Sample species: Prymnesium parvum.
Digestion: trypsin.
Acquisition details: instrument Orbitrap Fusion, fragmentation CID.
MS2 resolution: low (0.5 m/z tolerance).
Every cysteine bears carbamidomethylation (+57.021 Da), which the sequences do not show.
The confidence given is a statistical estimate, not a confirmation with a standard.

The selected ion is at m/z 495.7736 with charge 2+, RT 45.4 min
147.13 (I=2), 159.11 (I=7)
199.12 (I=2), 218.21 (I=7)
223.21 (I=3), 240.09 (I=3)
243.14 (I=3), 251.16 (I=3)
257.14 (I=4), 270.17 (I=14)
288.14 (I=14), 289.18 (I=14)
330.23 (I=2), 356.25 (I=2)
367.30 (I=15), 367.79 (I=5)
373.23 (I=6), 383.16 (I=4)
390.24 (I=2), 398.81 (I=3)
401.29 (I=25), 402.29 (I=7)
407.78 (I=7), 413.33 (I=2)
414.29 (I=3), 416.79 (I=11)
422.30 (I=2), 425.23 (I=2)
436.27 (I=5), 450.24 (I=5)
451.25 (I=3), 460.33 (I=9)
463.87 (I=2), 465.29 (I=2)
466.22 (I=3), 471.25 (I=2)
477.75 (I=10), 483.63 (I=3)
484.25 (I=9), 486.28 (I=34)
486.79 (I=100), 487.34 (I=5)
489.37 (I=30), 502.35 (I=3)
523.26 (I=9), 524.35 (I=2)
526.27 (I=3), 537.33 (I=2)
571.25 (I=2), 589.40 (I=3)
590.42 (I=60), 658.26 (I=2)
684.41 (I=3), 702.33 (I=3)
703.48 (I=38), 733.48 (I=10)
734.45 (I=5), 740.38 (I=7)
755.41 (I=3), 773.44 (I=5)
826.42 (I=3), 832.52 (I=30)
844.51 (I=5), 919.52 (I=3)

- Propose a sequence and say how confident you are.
  1. ASELTSLAAK 99%

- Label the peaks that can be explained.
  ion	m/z
y1	147.13
y2	218.21
y3	289.18
y4	402.29
y5	489.37
y6	590.42
y7	703.48
y8	832.52
y8(2+)	416.79
y9	919.52
y9(2+)	460.33
b2	159.11
b3	288.14
b4	401.29
b5	502.35
b6	589.40
b7	702.33
b8	773.44
b9	844.51
b3-18	270.17
b4-18	383.16
b5-18	484.25
b6-18	571.25
b7-18	684.41
b8-18	755.41
b9-18	826.42
a4	373.23
precursor-18(2+)	486.79

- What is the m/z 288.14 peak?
  Peak at m/z 288.14, assigned b3: the first 3 residues (ASE), charge 1+.

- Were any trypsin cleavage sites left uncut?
  No, none.